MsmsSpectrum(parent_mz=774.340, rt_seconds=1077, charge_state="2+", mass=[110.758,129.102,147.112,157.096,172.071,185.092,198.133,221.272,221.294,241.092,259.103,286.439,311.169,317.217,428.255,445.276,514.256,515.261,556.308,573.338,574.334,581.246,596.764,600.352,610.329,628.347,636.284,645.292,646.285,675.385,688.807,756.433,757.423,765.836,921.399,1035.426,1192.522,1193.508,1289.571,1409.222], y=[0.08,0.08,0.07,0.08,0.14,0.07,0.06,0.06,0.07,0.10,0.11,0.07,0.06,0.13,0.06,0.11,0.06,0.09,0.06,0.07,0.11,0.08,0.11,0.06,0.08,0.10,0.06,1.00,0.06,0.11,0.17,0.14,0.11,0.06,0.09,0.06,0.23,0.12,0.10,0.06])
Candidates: {"GNSPPSSGEACREEK": "strong, 90%"}
Mods: none
Explained intensity: 53%
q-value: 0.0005
Protein match: N-alpha-acetyltransferase 10 (NAA10, P41227)
Residues: 184-198
Neutral mass: 1546.665 Da
Stretches of unproven order: G1-N2, P5-S7, G8-E14
Fragment assignments: 645.292 = y12++ | 1192.522 = y11 | 688.807 = y13++ | 172.071 = b2 | 259.103 = b3 | 596.764 = y11++ | 1289.571 = y12 | 241.092 = b3-H2O | 921.399 = y8 | 129.102 = y1-H2O | 157.096 = int(SP-CO) | 147.112 = y1 | 185.092 = int(SP) | 636.284 = y12-H2O++

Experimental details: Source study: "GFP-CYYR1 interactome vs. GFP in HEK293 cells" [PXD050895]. This one is from Homo sapiens. The digesting enzyme was trypsin. Measured on Q Exactive HF-X (HCD).